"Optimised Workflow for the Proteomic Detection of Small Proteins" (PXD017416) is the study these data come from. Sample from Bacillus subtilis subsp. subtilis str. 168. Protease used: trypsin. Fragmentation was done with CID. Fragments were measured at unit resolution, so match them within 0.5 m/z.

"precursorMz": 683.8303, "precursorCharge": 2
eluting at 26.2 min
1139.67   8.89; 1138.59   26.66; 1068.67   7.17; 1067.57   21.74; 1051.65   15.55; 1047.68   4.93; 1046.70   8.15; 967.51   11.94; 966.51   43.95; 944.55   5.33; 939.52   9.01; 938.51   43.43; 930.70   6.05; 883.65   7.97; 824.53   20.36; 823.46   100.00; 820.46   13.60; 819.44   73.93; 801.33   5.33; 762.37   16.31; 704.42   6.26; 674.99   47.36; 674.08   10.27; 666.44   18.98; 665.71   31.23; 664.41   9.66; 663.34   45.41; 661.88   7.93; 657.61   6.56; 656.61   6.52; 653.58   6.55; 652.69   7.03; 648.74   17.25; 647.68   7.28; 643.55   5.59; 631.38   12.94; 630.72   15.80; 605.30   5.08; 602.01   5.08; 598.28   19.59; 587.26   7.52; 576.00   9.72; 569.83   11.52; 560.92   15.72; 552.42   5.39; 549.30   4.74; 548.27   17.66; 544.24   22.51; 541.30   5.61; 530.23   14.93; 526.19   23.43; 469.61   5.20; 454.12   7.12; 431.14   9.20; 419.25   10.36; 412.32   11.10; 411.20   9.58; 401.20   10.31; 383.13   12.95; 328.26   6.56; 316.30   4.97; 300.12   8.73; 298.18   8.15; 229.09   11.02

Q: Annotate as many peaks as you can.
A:
- y8, 823.46
- precursor-H2O++, 674.99
- b10-H2O, 966.51
- y9, 938.51
- b5-H2O or y10++, 526.19
- b5, 544.24
- y8 13C, 824.53
- y6, 598.28
- y10, 1051.65
- y3, 383.13
- b10-H2O 13C, 967.51
- y8++ or b4-NH3, 412.32
- a4, 401.20
- y11++, 576.00
- b4-H2O, 411.20
- y9 13C, 939.52
- b3-H2O, 298.18
- y4, 454.12
- y5, 541.30
- b3, 316.30

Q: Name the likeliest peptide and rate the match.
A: ESVLDPQGSAVQH, 0.98